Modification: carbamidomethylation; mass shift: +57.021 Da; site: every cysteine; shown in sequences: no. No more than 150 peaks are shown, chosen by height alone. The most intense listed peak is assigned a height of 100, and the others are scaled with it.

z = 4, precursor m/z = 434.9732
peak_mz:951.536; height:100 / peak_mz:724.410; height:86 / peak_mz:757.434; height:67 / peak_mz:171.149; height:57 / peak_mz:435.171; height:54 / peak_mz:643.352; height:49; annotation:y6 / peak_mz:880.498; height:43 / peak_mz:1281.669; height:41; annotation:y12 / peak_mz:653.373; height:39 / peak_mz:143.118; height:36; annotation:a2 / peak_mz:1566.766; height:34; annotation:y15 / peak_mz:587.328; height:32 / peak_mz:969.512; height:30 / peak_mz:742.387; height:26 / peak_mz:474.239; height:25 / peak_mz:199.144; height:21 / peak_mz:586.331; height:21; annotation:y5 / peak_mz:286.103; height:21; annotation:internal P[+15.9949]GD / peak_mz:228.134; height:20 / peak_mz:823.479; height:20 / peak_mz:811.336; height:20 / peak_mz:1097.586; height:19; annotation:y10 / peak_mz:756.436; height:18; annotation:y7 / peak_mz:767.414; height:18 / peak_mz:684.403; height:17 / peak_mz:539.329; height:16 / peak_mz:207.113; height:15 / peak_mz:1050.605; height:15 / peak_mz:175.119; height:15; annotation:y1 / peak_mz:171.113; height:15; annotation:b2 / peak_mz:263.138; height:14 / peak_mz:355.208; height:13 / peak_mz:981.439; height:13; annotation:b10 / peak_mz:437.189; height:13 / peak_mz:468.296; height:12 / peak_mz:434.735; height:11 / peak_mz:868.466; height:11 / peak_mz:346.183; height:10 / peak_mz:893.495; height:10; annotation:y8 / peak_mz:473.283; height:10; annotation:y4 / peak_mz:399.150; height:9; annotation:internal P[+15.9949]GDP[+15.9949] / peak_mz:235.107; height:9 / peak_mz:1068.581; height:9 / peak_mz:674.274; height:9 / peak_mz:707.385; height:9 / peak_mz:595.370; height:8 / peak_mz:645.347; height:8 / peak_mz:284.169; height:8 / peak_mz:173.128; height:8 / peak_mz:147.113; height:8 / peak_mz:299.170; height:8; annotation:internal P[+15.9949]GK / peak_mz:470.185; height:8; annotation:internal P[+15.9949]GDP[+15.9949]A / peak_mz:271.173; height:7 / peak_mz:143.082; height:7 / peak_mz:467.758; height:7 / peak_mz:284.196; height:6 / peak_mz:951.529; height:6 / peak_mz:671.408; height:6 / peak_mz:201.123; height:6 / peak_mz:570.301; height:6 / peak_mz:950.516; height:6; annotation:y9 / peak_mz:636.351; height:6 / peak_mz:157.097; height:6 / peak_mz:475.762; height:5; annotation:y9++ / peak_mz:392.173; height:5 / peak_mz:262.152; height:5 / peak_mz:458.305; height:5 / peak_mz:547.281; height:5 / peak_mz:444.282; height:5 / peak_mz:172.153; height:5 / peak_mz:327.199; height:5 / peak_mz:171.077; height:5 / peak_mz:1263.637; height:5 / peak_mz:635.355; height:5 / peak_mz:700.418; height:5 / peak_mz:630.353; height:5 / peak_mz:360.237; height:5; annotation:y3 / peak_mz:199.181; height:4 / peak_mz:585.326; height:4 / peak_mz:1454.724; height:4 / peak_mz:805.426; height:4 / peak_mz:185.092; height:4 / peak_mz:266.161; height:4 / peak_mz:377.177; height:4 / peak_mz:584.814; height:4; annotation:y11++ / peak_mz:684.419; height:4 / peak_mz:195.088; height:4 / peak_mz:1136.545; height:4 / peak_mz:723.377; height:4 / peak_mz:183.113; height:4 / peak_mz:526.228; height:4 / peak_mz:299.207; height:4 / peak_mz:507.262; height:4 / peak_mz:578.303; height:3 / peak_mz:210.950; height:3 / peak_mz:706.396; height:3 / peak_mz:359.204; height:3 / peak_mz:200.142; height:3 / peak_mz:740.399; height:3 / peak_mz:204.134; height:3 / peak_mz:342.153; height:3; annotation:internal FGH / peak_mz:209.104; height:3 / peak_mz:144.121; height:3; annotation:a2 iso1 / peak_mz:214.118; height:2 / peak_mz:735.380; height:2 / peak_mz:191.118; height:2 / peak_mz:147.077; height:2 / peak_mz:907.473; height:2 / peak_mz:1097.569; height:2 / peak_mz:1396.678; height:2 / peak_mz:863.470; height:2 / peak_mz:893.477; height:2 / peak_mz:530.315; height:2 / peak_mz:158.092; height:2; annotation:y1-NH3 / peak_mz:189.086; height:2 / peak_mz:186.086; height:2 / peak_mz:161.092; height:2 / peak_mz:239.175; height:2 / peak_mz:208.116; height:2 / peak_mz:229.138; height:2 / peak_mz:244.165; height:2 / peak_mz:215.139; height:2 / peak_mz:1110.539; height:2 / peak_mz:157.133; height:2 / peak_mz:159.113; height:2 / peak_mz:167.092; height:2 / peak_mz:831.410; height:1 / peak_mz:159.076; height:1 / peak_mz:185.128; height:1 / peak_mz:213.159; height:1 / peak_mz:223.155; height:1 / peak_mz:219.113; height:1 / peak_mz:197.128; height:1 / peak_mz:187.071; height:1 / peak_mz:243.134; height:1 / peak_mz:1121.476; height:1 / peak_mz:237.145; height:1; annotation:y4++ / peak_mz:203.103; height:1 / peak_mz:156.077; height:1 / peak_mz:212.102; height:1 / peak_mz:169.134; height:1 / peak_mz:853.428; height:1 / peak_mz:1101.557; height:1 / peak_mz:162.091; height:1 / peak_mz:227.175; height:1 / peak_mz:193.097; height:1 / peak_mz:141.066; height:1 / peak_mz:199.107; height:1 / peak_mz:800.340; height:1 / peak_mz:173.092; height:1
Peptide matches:
1) GIP[+15.9949]GDP[+15.9949]AFGHLGP[+15.9949]P[+15.9949]GKR, 0.70
Neutral mass: 1735.864 Da

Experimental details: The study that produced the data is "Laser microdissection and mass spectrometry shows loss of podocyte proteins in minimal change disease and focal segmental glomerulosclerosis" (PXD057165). This sample is of Homo sapiens origin. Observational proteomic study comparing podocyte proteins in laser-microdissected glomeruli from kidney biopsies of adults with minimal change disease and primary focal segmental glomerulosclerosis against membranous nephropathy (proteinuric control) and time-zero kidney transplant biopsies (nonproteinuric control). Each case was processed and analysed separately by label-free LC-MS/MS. The sample: material: kidney glomeruli (laser-microdissected, FFPE biopsy); clinical group: membranous nephropathy. enzyme=trypsin. For these measurements the instrument was Q Exactive.